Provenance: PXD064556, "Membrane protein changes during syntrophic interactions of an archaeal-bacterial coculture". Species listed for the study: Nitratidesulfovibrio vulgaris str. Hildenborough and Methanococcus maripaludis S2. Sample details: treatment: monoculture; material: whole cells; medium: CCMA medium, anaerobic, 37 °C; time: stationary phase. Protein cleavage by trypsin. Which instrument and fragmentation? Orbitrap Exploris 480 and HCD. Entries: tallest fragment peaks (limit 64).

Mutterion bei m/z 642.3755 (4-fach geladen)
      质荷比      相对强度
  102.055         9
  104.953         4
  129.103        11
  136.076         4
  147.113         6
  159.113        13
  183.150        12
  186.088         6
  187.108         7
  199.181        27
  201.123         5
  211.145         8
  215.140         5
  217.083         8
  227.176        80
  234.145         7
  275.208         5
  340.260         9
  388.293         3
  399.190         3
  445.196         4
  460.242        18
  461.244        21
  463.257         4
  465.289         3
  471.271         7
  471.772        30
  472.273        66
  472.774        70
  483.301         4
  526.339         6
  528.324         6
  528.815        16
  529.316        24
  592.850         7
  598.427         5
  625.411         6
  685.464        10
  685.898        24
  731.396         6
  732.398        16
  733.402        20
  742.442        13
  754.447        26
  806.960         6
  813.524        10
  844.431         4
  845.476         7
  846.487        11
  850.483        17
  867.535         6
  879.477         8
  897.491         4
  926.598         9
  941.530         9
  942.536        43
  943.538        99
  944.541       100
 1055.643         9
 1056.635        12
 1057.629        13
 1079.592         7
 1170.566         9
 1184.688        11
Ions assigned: 754.45 is b7+, 685.90 is y12++, 850.48 is y15++, 742.44 is y13++, 1184.69 is y10+, 129.10 is y1-H2O+, 813.52 is y7+, 685.46 is y6+, 1055.64 is y9+, 102.06 is imm(E), 926.60 is y8+, 941.53 is b17++, 592.85 is y10++, 625.41 is b6+, 186.09 is b2+, 867.54 is b8+, 528.32 is y9++, 526.34 is b5+, 806.96 is y14++, 147.11 is y1+, 598.43 is y5+, 275.21 is y2+, 388.29 is y3+
Putative IDs: {"ANIKVVEISEISVEEIQSPILKK": "99%"}
PTMs: none; Formula: C115H200N28O37; Calculated mass: 2565.4629 Da; Intensity explained: 21%; Organism: Methanococcus maripaludis; Measured neutral mass: 2565.473 Da; Stretches of unproven order: A1-N2, I3-V5, S12-V13, P19-I20